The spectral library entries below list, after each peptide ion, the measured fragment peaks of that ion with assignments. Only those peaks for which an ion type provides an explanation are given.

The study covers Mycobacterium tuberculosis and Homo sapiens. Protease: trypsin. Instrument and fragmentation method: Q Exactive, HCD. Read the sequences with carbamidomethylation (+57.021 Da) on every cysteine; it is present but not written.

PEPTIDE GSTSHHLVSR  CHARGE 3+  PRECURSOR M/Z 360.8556
<peaks>
110.071 ... 100 imm(H)
112.087 ... 8 imm(R-17)
117.066 ... 15 a2
145.061 ... 8 b2
158.092 ... 12 y1-17
175.119 ... 61 y1
262.151 ... 10 y2
306.184 ... 12 y5(2+)
374.713 ... 13 y6(2+)
418.229 ... 4 y7(2+)
468.755 ... 4 y8(2+)
474.303 ... 26 y4
611.364 ... 36 y5
</peaks>
Estimated probability: 0.99